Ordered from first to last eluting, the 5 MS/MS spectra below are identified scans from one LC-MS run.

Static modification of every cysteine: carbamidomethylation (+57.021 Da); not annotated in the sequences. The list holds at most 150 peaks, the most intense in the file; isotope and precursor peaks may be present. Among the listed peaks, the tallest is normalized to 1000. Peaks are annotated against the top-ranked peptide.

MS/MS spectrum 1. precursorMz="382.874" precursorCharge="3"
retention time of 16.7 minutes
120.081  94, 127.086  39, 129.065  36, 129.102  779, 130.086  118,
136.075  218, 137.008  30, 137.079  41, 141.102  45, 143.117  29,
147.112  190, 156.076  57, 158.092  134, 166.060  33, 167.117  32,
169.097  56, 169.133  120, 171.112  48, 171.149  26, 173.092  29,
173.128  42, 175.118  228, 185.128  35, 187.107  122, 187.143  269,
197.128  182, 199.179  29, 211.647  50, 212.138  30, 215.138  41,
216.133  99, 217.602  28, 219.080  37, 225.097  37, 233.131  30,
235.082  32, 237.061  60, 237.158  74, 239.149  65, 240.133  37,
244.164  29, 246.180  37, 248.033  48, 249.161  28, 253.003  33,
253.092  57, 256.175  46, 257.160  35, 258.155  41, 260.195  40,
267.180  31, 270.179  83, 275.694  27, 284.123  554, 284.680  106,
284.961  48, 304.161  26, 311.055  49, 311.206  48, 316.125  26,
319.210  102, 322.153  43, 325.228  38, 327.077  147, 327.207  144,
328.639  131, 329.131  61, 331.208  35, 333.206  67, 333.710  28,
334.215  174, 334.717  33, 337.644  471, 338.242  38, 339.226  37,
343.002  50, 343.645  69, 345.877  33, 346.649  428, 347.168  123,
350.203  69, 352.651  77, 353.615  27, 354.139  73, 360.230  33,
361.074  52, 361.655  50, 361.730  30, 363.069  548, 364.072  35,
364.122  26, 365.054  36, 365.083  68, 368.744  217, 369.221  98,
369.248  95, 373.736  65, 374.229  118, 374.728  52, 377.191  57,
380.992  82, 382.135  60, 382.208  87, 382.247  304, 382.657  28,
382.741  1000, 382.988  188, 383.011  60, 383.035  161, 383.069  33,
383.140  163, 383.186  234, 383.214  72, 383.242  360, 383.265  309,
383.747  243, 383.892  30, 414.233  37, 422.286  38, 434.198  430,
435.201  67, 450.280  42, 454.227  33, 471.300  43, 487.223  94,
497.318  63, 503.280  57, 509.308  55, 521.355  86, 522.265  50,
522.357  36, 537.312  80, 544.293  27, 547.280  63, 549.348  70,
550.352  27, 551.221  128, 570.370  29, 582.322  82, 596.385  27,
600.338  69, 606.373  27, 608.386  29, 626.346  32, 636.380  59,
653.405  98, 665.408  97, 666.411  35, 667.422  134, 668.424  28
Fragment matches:
mz,ion
120.08,b2-18^2
158.09,y1-17
175.12,y1
217.60,y4^2
239.15,b2-18
240.13,b2-17
257.16,b2
347.17,y3
434.20,y4
435.20,y4+i
547.28,y5
582.32,b5-18
600.34,b5
Shortlist:
1. KQLETLSGDR, 0.90

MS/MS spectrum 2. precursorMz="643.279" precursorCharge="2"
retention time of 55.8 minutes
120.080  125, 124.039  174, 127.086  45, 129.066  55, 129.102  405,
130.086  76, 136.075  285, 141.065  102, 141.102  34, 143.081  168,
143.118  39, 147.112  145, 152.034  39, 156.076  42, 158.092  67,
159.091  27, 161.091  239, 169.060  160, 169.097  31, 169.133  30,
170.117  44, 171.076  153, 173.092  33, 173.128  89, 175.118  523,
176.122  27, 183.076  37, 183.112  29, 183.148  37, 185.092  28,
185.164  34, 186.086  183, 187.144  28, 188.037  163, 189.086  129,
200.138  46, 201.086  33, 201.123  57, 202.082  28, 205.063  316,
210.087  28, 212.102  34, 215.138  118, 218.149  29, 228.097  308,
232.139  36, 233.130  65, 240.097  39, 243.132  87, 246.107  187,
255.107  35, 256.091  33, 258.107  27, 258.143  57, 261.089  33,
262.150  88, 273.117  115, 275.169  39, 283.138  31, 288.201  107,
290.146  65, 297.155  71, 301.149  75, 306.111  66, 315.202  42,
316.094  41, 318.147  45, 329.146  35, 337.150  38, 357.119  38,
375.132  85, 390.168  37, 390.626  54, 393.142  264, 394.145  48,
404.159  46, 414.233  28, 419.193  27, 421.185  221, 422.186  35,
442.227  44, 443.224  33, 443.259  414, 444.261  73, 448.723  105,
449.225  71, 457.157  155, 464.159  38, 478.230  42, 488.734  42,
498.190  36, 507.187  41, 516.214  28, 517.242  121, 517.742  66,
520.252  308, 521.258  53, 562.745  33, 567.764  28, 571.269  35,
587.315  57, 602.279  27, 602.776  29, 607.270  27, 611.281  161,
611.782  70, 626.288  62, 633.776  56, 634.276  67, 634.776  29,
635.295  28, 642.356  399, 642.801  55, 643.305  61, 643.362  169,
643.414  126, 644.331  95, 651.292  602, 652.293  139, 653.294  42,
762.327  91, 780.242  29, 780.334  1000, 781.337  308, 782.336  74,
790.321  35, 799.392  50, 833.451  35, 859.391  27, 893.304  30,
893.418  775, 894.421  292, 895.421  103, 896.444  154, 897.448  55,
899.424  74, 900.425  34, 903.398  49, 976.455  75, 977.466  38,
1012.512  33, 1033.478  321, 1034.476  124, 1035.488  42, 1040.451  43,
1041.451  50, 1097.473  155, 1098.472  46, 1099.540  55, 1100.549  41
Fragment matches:
mz,ion
158.09,y1-17
161.09,a2
171.08,b2-18
175.12,y1
176.12,y1+i
189.09,b2
205.06,GM(ox) internal
215.14,IE-28 internal
228.10,b3-18
243.13,IE internal
246.11,b3
261.09,EM internal
273.12,y2-17
290.15,y2
306.11,TGM(ox) internal
318.15,GM(ox)I internal
329.15,b4-64
375.13,b4-18
390.17,M(ox)IE internal
393.14,b4
394.15,b4+i
404.16,y3-17
419.19,TGM(ox)I internal
421.19,y3
422.19,y3+i
442.23,b5-64
520.25,y4
521.26,y4+i
571.27,b6-64
611.28,precursor-64^2
611.78,precursor-64^2+i
634.28,precursor-18^2
634.78,precursor-18^2+i
651.29,y5
652.29,y5+i
653.29,y5+2i
762.33,y6-18
780.33,y6
781.34,y6+i
782.34,y6+2i
893.42,y7
894.42,y7+i
895.42,y7+2i
976.46,y8-64
977.47,y8-64+i
1033.48,y9-64
1034.48,y9-64+i
1035.49,y9-64+2i
1040.45,y8
1041.45,y8+i
1097.47,y9
1098.47,y9+i
Shortlist:
1. STGM(ox)IEMVMDR, 0.99

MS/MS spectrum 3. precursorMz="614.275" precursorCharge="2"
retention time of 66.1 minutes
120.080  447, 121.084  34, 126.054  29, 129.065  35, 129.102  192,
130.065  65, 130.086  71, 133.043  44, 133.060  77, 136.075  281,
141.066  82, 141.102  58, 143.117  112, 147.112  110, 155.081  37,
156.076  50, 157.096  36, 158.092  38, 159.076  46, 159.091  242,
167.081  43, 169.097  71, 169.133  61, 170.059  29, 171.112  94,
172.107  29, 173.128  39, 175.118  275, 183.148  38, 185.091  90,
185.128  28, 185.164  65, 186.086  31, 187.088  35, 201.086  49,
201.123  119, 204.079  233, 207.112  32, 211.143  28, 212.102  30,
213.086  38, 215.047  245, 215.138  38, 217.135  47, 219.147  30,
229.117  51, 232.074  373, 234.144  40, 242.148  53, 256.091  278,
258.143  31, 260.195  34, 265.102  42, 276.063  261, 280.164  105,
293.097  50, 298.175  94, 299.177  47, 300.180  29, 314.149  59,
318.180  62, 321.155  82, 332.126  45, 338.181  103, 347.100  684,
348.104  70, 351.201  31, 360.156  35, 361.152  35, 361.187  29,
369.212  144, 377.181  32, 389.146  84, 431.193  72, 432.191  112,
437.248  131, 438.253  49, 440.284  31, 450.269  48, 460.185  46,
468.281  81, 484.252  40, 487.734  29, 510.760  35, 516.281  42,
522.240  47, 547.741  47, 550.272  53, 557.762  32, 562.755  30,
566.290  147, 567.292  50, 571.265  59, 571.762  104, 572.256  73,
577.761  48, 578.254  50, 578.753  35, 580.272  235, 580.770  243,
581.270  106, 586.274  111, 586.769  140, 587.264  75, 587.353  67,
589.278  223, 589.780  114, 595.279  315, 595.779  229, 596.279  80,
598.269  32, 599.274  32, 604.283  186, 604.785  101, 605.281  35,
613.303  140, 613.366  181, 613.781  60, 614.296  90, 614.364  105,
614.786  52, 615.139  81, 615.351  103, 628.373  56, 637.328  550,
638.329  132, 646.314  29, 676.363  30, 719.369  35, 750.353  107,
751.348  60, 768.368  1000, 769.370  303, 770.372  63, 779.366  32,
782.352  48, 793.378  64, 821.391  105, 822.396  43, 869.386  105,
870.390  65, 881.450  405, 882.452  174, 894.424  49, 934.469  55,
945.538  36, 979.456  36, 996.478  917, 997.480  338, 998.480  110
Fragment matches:
mz,ion
133.04,imm C(cam)
136.08,imm Y
158.09,y1-17
175.12,y1
201.09,AE internal
201.12,DI-28 internal
204.08,a2
229.12,DI internal
232.07,b2
276.06,CD internal
321.16,y2-17
332.13,MAE internal
338.18,y2
347.10,b3
348.10,b3+i
360.16,DIM internal
389.15,CDI internal
431.19,DIMA internal
432.19,a4
437.25,y3
438.25,y3+i
460.19,b4
566.29,y4
567.29,y4+i
637.33,y5
638.33,y5+i
750.35,y6-18
768.37,y6
769.37,y6+i
770.37,y6+2i
881.45,y7
882.45,y7+i
979.46,y8-17
996.48,y8
997.48,y8+i
998.48,y8+2i
Shortlist:
1. ACDIMAEVYR, 0.99

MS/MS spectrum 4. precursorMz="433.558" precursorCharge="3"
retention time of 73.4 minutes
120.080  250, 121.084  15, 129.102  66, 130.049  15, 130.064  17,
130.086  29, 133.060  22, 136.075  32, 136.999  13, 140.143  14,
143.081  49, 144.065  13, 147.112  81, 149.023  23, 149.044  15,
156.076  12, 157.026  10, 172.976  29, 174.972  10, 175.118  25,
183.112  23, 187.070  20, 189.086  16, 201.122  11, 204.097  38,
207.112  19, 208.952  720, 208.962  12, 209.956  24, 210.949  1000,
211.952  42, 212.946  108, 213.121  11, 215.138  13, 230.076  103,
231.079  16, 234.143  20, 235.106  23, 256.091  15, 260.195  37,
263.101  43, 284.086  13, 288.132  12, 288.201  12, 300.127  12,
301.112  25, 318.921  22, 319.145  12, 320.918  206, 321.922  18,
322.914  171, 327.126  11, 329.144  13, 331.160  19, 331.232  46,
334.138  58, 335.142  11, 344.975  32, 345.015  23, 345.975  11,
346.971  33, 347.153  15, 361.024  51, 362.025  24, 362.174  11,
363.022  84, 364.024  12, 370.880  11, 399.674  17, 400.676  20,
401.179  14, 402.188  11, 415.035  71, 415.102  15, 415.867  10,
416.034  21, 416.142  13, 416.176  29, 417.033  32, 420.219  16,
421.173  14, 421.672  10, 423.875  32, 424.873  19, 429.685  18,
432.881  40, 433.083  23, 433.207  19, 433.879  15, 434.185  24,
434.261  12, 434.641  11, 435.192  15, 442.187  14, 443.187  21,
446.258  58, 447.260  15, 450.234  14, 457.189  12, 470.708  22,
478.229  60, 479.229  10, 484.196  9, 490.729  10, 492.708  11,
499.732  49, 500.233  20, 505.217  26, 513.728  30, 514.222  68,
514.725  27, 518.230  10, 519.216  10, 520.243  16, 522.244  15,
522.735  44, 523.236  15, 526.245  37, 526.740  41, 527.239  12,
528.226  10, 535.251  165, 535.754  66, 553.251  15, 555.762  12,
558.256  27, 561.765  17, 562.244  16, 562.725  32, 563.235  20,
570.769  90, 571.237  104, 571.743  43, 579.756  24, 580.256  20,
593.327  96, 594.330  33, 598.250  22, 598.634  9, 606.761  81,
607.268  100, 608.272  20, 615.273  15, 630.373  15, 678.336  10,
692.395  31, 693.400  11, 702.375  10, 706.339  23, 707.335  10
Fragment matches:
mz,ion
120.08,imm F
121.08,imm F+i
129.10,y1-18
130.09,y1-17
147.11,y1
260.20,y2
331.16,b3
331.23,y3
446.26,y4
447.26,y4+i
450.23,a4
478.23,b4
479.23,b4+i
520.24,b9^2
593.33,y5
594.33,y5+i
607.27,b5
608.27,b5+i
692.40,y6
693.40,y6+i
706.34,b6
Shortlist:
1. KSDFEVFDALK, 0.99

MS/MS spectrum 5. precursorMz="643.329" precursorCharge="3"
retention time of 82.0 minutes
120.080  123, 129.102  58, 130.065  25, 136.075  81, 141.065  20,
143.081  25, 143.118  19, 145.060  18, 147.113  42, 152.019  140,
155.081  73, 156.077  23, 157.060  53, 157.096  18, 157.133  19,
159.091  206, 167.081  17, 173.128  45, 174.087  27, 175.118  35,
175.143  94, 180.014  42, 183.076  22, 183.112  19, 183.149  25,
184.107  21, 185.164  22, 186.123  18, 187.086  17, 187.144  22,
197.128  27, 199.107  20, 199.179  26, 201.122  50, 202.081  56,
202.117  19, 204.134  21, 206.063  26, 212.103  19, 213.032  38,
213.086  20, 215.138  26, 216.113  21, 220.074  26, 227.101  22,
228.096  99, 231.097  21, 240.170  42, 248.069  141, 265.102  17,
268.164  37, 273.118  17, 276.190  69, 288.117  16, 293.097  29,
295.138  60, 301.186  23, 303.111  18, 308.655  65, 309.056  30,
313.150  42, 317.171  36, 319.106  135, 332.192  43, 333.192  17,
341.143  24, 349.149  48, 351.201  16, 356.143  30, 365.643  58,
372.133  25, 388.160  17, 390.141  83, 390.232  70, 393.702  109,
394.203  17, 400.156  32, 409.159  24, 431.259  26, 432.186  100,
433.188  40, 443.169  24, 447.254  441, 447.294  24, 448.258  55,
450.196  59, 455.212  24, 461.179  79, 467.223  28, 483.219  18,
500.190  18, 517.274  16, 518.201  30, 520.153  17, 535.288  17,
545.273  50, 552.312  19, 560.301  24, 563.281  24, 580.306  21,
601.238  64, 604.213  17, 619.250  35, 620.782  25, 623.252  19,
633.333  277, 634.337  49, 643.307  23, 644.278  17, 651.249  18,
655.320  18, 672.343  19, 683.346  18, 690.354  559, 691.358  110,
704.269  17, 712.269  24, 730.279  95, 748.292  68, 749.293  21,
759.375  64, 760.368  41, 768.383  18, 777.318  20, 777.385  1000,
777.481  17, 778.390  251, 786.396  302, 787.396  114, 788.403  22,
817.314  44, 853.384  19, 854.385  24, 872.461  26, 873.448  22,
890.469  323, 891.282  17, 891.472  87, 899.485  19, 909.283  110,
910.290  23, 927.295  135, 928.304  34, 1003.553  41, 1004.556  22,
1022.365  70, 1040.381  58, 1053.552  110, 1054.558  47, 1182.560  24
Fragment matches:
mz,ion
120.08,imm F
129.10,y1-18
147.11,y1
174.09,a2
186.12,y2-18
202.08,b2
204.13,y2
332.19,y4
333.19,y4+i
349.15,b3
393.70,y8^2
394.20,y8^2+i
431.26,y5
432.19,b4-18
433.19,b4-18+i
450.20,b4
535.29,a5
545.27,b5-18
560.30,y6
563.28,b5
683.35,y14^2
768.38,y8-18
786.40,y8
787.40,y8+i
788.40,y8+2i
899.49,y9
1053.55,y11
1054.56,y11+i
Shortlist:
1. NSFTIPSQPGIPEEVGAGK, 0.99

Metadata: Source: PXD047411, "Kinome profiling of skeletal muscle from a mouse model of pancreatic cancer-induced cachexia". The sample was prepared from Mus musculus. The study examines how pancreatic cancer-induced cachexia changes the active kinome of skeletal muscle. Mice received orthotopic pancreatic cancer cells or a sham surgery. Quadriceps muscle was collected when tumour-bearing mice showed cachexia and was profiled by kinase inhibitor bead enrichment and LC-MS/MS. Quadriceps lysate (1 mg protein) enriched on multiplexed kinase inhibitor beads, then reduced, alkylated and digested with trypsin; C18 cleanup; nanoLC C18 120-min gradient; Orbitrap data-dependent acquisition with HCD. The sample: strain: C57BL/6J; material: quadriceps muscle; extract: multiplexed kinase inhibitor bead enrichment. The digesting enzyme was trypsin. Fragmentation by HCD; spectra measured on Q Exactive HF.